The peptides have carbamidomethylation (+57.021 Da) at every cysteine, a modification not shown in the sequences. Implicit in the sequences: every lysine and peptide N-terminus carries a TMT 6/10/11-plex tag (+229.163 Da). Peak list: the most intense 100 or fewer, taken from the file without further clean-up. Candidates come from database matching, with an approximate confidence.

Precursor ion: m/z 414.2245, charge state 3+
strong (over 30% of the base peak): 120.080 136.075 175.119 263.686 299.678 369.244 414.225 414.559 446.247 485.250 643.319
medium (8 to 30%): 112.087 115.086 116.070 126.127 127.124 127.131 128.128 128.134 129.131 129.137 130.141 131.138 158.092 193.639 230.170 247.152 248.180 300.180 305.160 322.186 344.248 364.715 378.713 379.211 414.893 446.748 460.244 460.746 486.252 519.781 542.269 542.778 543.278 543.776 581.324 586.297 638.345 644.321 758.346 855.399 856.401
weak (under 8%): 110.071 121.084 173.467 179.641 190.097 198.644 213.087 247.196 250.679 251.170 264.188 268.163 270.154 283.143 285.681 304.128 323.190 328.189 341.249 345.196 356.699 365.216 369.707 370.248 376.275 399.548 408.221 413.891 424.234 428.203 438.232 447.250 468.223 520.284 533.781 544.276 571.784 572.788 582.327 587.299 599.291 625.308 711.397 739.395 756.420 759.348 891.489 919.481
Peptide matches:
#1 RPDGTYFR (0.99)
Molecular formula: C53[13C]4H86N15[15N]O15; Theoretical neutral mass: 1239.6563 Da; Precursor mass error: -3.7 ppm; Explained intensity: 71%; Source protein: Endo-1,5-alpha-L-arabinanase A (CTHT_0020850, G0S3F7); Neutral mass: 1239.652 Da; Residues whose order the peaks leave open: none
Peaks accounted for: 112.087: R-NH3 immonium, 120.080: F immonium, 121.084: F immonium M+1, 126.127: reporter ion, 127.124: reporter ion, 127.131: reporter ion, 128.128: reporter ion, 128.134: reporter ion, 129.131: reporter ion, 129.137: reporter ion, 130.141: reporter ion, 131.138: reporter ion, 136.075: Y immonium, 158.092: y1-NH3, 175.119: y1, 193.639: b1^2, 213.087: PD internal, 230.170: intact tag, 299.678: b3^2, 300.180: b3^2 M+1, 305.160: y2-NH3, 322.186: y2, 323.190: y2 M+1, 328.189: b4^2, 369.707: b5-H2O^2, 378.713: b5^2, 379.211: b5^2 M+1, 408.221: p-H2O^3, 414.225: p^3, 414.559: p^3 M+1, 414.893: p^3 M+2, 428.203: y7^2, 460.244: b6^2, 460.746: b6^2 M+1, 468.223: y3-NH3, 485.250: y3, 486.252: y3 M+1, 533.781: b7^2, 581.324: b3-NH3, 582.327: b3-NH3 M+1, 586.297: y4, 587.299: y4 M+1, 625.308: y5-H2O, 638.345: b4-NH3, 643.319: y5, 644.321: y5 M+1, 739.395: b5-NH3, 756.420: b5, 758.346: y6, 759.348: y6 M+1, 855.399: y7, 856.401: y7 M+1, 891.489: a6, 919.481: b6

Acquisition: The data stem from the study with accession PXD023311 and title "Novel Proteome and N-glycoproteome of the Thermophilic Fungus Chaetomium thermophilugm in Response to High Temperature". The sample was sourced from Thermochaetoides thermophila. Conditions of this sample: strain: CGMCC 3.17990; material: mycelium; medium: CCM medium; time: 3 days growth; temperature: 30, 50 and 55 °C mixed in one TMT set; fraction: 16. Proteins were cut into peptides with trypsin. Recorded with HCD fragmentation (instrument: Q Exactive Plus).